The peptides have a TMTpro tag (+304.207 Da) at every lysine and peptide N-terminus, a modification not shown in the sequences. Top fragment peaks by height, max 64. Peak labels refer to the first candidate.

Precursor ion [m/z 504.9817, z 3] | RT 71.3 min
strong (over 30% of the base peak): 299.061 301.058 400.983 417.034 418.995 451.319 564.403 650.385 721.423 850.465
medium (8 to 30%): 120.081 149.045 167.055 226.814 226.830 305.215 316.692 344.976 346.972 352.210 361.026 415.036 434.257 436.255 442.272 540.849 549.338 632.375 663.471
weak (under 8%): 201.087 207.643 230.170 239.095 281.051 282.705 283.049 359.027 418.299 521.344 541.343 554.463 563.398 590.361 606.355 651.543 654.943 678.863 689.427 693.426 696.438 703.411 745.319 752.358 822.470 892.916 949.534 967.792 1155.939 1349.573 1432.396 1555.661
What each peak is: {"y1": 451.319, "y2": 564.403, "y2^2+": 282.705, "y3": 663.471, "b1": 436.255, "b2": 549.338, "b3": 650.385, "b4": 721.423, "b5": 850.465, "b6": 949.534, "b3-H2O": 632.375, "b4-H2O": 703.411, "a2": 521.344, "a4": 693.426, "a5": 822.470, "internal AE": 201.087, "cleaved tag": 305.215}
Sequence: MITAEVIK 0.99
Modifications: only the fixed ones
Theoretical neutral mass: 1511.9242 Da
Matched intensity: 47%
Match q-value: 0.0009
Precursor neutral mass: 1511.923 Da
Residues the ladder does not order: none

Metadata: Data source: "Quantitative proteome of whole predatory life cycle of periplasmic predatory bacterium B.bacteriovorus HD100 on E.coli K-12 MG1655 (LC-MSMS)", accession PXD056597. The sample derives from Bdellovibrio bacteriovorus HD100. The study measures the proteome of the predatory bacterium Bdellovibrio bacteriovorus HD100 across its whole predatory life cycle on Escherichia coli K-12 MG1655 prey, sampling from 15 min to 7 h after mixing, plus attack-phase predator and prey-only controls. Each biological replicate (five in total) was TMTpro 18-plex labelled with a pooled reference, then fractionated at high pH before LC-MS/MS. The sample: strain: HD100 and K-12 MG1655; material: cell pellet; genotype: wild type; medium: Ca/HEPES buffer. Cleaved with trypsin. Instrument for these spectra: Orbitrap Fusion Lumos.